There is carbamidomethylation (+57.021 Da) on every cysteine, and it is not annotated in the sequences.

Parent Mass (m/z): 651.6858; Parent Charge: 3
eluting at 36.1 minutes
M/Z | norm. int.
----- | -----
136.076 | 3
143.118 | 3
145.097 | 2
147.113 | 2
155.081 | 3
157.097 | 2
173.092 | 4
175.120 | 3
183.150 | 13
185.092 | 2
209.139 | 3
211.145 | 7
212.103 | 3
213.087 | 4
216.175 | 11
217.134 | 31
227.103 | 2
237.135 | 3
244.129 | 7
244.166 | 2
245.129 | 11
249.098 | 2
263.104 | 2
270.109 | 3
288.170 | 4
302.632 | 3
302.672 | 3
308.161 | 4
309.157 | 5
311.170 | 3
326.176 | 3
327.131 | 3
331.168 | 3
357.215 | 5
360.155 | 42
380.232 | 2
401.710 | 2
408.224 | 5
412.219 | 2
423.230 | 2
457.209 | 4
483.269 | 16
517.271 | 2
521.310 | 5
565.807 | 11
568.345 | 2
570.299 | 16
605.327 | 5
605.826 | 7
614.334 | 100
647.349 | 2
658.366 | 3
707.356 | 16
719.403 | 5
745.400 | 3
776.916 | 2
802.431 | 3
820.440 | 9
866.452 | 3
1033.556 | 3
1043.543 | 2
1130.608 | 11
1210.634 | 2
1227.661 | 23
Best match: GVPFDPLPPNVLHSPPNR
Chance of being right: 99%
PTMs: none; Calculated mass: 1952.0268 Da; Mass error: +4.5 ppm; Explained intensity: 79%; Backbone bonds with an ion: 11 of 17; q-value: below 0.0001; Protein's organism: Echinococcus multilocularis; Precursor neutral mass: 1952.036 Da; Residues the ladder does not order: G1-V2, P3-F4, P6-L7, N10-V11, P15-N17
Marked peaks: 175.120 is y_1, 483.269 is y_4, 570.299 is y_5, 707.356 is y_6, 820.440 is y_7, 1033.556 is y_9, 1130.608 is y_10, 565.807 is y_10^2, 1227.661 is y_11, 614.334 is y_11^2, 719.403 is y_13^2, 776.916 is y_14^2, 157.097 is b_2, 802.431 is y_7-H2O, 1210.634 is y_11-NH3, 605.327 is y_11-H2O^2, 605.826 is y_11-NH3^2, 183.150 is PL-CO internal, 185.092 is SP internal, 211.145 is PL internal, 212.103 is PN internal, 213.087 is DP internal, 217.134 is PF-CO internal, 245.129 is PF internal, 263.104 is FD internal, 309.157 is PPN internal, 311.170 is PNV internal, 360.155 is PFD internal, 408.224 is PPNV internal, 457.209 is PFDP internal, 521.310 is PPNVL internal, 658.366 is PPNVLH internal

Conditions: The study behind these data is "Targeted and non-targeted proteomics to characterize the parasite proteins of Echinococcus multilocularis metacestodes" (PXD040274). The biological source of the sample is Echinococcus multilocularis. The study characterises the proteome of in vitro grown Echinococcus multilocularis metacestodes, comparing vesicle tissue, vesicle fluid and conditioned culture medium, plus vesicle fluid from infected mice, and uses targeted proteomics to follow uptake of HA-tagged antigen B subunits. Recorded for this sample: material: metacestode vesicle tissue; method: nanoLC C18, Q Exactive, data-dependent label-free. The enzyme used for digestion was trypsin. Fragmented by HCD.